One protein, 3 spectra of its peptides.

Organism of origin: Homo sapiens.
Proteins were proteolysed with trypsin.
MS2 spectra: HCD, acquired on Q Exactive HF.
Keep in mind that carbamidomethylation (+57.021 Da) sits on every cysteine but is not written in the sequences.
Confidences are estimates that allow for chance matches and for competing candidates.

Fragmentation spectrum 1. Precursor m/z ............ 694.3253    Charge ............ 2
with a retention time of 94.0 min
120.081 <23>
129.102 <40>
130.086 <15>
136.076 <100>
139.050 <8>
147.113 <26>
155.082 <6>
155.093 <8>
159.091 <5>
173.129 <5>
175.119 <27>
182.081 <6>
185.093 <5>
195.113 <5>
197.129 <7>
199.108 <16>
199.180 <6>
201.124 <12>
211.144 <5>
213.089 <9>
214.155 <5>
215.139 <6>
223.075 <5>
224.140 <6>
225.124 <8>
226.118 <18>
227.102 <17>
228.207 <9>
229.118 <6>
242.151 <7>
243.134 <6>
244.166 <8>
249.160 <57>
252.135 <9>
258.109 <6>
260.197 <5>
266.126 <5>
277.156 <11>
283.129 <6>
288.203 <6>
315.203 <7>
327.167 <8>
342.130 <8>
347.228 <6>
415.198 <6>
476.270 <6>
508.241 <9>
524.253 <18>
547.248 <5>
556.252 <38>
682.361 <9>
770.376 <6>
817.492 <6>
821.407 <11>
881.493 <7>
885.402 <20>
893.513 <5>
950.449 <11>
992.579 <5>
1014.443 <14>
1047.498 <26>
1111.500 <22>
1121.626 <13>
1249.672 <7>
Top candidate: YLPEDFM(+15.99)ESLK (0.99)
Peak assignments: Imm-Y 136.076; a2 249.160; y1-H2O 129.102; y9++ 556.252; y9-CH4SO 1047.498; y1 147.113; Imm-F 120.081; y9 1111.500; y7 885.402; y9-CH4SO++ 524.253; internal-PE 227.102; internal-PE-CO 199.108; y1-NH3 130.086; y8 1014.443; internal-SL 201.124; b2 277.156; y8-CH4SO 950.449; y7-CH4SO 821.407; internal-PED 342.130; y3 347.228; y6 770.376; y4 476.270; y2 260.197; y9-H2O++ 547.248; internal-LP 211.144; internal-SL-CO 173.129

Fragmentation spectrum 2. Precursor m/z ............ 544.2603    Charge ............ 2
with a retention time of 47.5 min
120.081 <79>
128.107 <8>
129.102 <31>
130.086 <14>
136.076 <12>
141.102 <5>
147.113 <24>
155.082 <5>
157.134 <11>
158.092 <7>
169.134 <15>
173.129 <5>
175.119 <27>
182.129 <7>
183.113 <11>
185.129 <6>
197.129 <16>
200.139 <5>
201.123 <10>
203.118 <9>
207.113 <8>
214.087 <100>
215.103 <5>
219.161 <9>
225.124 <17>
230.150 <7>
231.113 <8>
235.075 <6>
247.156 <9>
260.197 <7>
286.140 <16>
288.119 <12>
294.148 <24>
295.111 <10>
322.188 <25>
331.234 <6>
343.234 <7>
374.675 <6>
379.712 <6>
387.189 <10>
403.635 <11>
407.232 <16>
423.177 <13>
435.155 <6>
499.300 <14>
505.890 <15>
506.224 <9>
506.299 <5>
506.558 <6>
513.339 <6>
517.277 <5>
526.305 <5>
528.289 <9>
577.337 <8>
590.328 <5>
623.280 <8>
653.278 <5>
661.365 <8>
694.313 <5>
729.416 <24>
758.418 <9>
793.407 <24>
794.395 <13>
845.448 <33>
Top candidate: FM(+15.99)SEAVIM(+15.99)K (0.99)
Peak assignments: Imm-F 120.081; y1-H2O 129.102; y7 793.407; y1 147.113; y7-CH4SO 729.416; y2 294.148; y3 407.232; y1-NH3 130.086; internal-SEA 288.119; internal-SEAV 387.189; b2 295.111; b2-CH4SO 231.113; y5 577.337; y3-CH4SO 343.234; y2-CH4SO 230.150; y5-CH4SO 513.339; internal-M(+15.99)SEA 435.155; y4 506.299

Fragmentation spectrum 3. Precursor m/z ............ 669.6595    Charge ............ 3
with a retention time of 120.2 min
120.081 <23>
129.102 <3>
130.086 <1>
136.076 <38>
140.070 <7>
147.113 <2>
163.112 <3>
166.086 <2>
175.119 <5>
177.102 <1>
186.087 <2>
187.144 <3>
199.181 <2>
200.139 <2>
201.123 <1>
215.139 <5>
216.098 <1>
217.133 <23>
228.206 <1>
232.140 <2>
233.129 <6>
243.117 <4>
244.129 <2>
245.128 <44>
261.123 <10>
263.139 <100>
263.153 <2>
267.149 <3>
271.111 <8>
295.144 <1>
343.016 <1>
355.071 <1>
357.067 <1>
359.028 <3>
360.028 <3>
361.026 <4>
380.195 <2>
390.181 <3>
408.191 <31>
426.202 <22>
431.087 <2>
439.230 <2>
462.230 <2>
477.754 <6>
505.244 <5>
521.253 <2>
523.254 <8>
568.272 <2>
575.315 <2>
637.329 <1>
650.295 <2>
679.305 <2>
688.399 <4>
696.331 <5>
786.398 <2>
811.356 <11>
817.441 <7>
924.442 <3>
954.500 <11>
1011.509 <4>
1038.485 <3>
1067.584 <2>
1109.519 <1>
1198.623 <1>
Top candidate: FFNTLAGFANIDQETYR (0.99)
Peak assignments: Imm-Y 136.076; Imm-F 120.081; y6 811.356; y5 696.331; y1 175.119; a2 267.149; y8 1038.485; y7 924.442; y4 568.272; y3 439.230; y5-NH3 679.305; y9 1109.519; b2 295.144

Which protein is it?
Protein-tyrosine kinase 2-beta (PTK2B, Q14289).

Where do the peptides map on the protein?
YLPEDFMESLK (135-145), FFNTLAGFANIDQETYR (250-266), FMSEAVIMK (471-479).

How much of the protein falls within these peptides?
Covered residues: 37/1009 (4%).